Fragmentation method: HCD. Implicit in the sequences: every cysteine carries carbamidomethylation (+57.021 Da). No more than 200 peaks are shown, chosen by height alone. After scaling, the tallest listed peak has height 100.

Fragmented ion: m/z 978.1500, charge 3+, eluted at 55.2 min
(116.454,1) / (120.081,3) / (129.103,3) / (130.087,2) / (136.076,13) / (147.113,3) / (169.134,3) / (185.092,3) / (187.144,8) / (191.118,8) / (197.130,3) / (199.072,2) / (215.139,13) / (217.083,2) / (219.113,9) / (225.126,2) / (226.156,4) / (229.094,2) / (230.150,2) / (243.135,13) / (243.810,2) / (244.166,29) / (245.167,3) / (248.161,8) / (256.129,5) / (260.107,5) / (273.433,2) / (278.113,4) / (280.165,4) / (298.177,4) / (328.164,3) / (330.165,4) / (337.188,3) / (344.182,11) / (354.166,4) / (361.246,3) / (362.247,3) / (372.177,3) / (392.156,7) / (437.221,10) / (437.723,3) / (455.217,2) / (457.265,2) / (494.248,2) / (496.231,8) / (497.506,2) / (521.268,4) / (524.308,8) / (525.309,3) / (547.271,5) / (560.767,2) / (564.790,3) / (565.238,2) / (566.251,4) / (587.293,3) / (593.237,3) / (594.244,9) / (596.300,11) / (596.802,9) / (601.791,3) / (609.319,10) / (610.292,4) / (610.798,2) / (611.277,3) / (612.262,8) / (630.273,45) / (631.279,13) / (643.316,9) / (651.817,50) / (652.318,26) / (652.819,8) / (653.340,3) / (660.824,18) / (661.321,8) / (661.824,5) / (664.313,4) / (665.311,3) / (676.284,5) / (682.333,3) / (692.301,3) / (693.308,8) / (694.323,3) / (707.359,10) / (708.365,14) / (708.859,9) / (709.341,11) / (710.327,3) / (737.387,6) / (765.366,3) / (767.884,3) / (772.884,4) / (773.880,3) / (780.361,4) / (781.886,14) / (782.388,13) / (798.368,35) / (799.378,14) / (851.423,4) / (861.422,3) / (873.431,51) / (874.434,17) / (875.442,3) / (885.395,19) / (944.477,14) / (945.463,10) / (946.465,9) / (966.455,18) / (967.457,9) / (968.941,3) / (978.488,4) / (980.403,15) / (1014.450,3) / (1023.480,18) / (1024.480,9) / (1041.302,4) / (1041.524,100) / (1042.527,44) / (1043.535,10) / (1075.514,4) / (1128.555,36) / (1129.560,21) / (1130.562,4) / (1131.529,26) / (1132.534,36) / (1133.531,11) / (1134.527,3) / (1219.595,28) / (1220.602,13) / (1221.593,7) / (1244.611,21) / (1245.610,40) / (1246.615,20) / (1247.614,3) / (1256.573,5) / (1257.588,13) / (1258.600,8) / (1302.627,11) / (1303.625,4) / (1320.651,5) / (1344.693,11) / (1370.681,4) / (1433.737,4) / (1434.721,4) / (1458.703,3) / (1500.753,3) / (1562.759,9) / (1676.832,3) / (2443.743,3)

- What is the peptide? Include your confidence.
  MQVHIQNDGPVTIELESPAPGTATSDPK [99%]

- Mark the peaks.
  {"1041.524": "y11+", "873.431": "y9+", "651.817": "b12-H2O++", "1042.527": "y11+ M+1", "1128.555": "y12+", "244.166": "y2+", "1219.595": "b11+", "652.318": "b12-H2O++ M+1", "1129.560": "y12+ M+1", "660.824": "b12++", "966.455": "b8+", "1023.480": "b9+", "874.434": "y9+ M+1", "708.365": "b13-H2O++", "944.477": "y10+", "781.886": "b14++", "215.139": "int. TI", "243.135": "int. IE", "1257.588": "y13+", "1220.602": "b11+ M+1", "782.388": "b14++ M+1", "1302.627": "b12-H2O+", "344.182": "int. TIE", "1043.535": "y11+ M+2", "437.221": "y9++", "609.319": "b5+", "967.457": "b8+ M+1", "1024.480": "b9+ M+1", "1562.759": "b14+", "652.819": "b12-H2O++ M+2", "661.321": "b12++ M+1", "496.231": "b4+", "1258.600": "y13+ M+1", "187.144": "int. TI-CO", "737.387": "b6+", "547.271": "y5+", "256.129": "int. SPA", "1320.651": "b12+", "661.824": "b12++ M+2", "260.107": "b2+", "610.292": "b11++", "1303.625": "b12-H2O+ M+1", "354.166": "int. ELE-H2O", "280.165": "int. PVT-H2O", "1433.737": "b13+", "1370.681": "y14+", "521.268": "y11++", "1130.562": "y12+ M+2", "772.884": "b14-H2O++", "298.177": "int. PVT", "226.156": "y2-H2O+", "330.165": "int. LES", "851.423": "b7+", "169.134": "int. PV-CO", "185.092": "int. SP", "245.167": "y2+ M+1", "437.723": "y9++ M+1", "875.442": "y9+ M+2", "601.791": "b11-NH3++", "564.790": "y12++", "197.130": "int. PV", "372.177": "int. ELE", "129.103": "y1-H2O+", "147.113": "y1+", "560.767": "b10++", "610.798": "b11++ M+1", "217.083": "int. ES", "457.265": "int. TIEL", "199.072": "int. ES-H2O", "130.087": "y1-NH3+", "225.126": "int. IE-H2O"}

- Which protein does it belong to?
  D-aminoacyl-tRNA deacylase 1 (DTD1, Q8TEA8), residues 131 to 158.

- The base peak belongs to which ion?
  For m/z 1041.524, the assignment is y11+: the last 11 residues (PAPGTATSDPK), charge 1+.

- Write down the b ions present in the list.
  b2, b4, b5, b6, b7, b8, b9, b10, b11, b12, b13 and b14.